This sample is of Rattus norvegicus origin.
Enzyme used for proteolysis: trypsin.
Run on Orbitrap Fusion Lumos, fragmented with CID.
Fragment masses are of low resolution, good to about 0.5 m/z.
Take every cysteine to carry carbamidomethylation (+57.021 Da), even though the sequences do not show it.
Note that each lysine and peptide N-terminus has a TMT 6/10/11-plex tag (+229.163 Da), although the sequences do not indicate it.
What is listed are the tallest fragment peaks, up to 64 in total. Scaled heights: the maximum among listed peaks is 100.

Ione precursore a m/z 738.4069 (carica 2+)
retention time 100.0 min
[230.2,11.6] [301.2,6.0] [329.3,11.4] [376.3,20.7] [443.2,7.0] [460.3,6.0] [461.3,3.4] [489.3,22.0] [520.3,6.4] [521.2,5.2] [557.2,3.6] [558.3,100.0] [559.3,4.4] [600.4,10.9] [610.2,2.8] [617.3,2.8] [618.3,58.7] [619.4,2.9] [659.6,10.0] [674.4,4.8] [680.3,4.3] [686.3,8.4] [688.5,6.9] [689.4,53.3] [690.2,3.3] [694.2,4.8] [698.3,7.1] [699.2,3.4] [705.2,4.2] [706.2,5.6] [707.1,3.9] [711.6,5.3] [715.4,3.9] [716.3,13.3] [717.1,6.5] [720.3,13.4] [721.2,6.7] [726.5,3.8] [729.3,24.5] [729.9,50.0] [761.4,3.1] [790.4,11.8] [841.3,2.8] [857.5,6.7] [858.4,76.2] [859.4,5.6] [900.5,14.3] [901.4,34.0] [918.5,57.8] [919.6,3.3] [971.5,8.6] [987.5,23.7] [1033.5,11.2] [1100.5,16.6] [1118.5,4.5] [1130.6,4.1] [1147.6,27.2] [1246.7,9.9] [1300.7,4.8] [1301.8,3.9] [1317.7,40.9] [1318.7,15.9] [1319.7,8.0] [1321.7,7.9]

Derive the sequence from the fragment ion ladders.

A neutral mass of 1474.799 Da follows from the precursor at m/z 738.4069 with charge 2+.

y-ion series, C-terminus onward, starting at 19.018 (water plus a proton):
y1 376.3: +357.3 = K(+229.16)
y2 489.3: +113.0 = L/I
y3 618.3: +129.0 = E
y5 790.4: +172.1 = maybe A + T, or D + G; order not shown
y6 918.5: +128.1 = Q
y7 1033.5: +115.0 = D
y8 1147.6: +114.1 = N
The whole peptide (MH+) lies 328.2 above the last y ion, matching V with the terminal +229.16

Series: b; read from: N-terminus; start: a proton (1.007):
b1 329.3: +328.3 = V with the terminal +229.16
b2 443.2: +113.9 = N
b3 558.3: +115.1 = D
b4 686.3: +128.0 = Q
b6 858.4: +172.1 = maybe A + T, or D + G; order not shown
b7 987.5: +129.1 = E
b8 1100.5: +113.0 = L/I
Interval from the last b ion to the full peptide (MH+ less H2O): 357.3 = K(+229.16)

Result: VNDQ[172.1 Da]ELK, incomplete where a mass is shown. Any L could be I.

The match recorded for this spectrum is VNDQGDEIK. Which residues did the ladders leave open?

- GD: calculated 172.048, observed 172.1
Whole peptide: calculated 1474.803 Da, measured 1474.799.

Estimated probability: 0.99
Ion assignments:
a(1)	301.2
b(1)	329.3
y(1)	376.3
b(2)	443.2
y(2)	489.3
b(3)	558.3
b(3) isotope	559.3
y(3)-H2O	600.4
y(3)	618.3
y(3) isotope	619.4
b(4)	686.3
y(4)-NH3	716.3
y(4)-NH3 isotope	717.1
parent-H2O^2	729.3
y(5)	790.4
b(6)-NH3	841.3
b(6)	858.4
b(6) isotope	859.4
y(6)-H2O	900.5
y(6)-NH3	901.4
y(6)	918.5
y(6) isotope	919.6
b(7)	987.5
y(7)	1033.5
b(8)	1100.5
y(8)-NH3	1130.6
y(8)	1147.6